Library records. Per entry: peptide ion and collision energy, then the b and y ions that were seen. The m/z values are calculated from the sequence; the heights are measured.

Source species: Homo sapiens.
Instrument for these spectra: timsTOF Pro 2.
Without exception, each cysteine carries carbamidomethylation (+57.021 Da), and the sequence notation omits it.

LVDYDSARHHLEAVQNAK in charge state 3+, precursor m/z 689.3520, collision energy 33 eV
213.160	56 (b2)
328.187	41 (b3)
460.251	3 (y4)
505.275	32 (y9²⁺)
529.257	41 (b9²⁺)
559.320	25 (y5)
597.786	61 (b10²⁺)
606.277	16 (b5)
630.357	23 (y6)
654.328	30 (b11²⁺)
718.849	31 (b12²⁺)
730.889	37 (y13²⁺)
759.400	24 (y7)
788.403	46 (y14²⁺)
803.902	33 (b14²⁺)
867.932	36 (b15²⁺)
869.935	52 (y15²⁺)
872.484	27 (y8)
920.447	39 (b8)
924.953	37 (b16²⁺)
927.448	100 (y16²⁺)
960.472	37 (b17²⁺)
976.982	18 (y17²⁺)
1057.506	13 (b9)

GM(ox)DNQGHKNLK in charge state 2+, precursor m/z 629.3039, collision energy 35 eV
260.197	56 (y2)
434.134	43 (b4)
562.193	48 (b5)
619.214	35 (b6)
639.394	44 (y5)
696.415	100 (y6)
824.474	29 (y7)
998.411	28 (b9)
1111.495	52 (b10)

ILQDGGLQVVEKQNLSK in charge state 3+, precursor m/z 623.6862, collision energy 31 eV
227.175	29 (b2)
234.145	17 (y2)
347.229	11 (y3)
355.234	8 (b3)
359.216	11 (y6²⁺)
423.738	21 (y7²⁺)
461.272	15 (y4)
470.261	16 (b4)
473.272	18 (y8²⁺)
522.806	21 (y9²⁺)
527.282	9 (b5)
586.835	64 (y10²⁺)
589.330	10 (y5)
643.377	21 (y11²⁺)
671.888	20 (y12²⁺)
697.388	7 (b7)
700.399	82 (y13²⁺)
717.425	19 (y6)
757.912	74 (y14²⁺)
821.942	100 (y15²⁺)
825.446	14 (b8)
846.468	23 (y7)
861.973	15 (b16²⁺)
878.484	47 (y16²⁺)
924.515	9 (b9)
945.536	18 (y8)
1023.583	5 (b10)
1044.605	14 (y9)
1172.663	8 (y10)
1399.790	10 (y13)

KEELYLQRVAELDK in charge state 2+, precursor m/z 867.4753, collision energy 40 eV
262.140	100 (y2)
375.224	47 (y3)
387.187	52 (b3)
500.271	58 (b4)
776.419	48 (b6)
958.532	41 (y8)
1071.616	40 (y9)
1230.684	46 (b10)

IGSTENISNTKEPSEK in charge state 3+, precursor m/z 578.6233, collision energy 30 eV
460.240	66 (y4)
510.254	54 (y9²⁺)
566.796	34 (y10²⁺)
573.293	20 (b11²⁺)
589.283	9 (y5)
602.278	60 (b6)
729.857	28 (b14²⁺)
738.862	100 (y13²⁺)
782.378	92 (y14²⁺)
794.378	67 (b15²⁺)
802.394	28 (b8)
810.889	46 (y15²⁺)
932.468	43 (y8)
1019.500	50 (y9)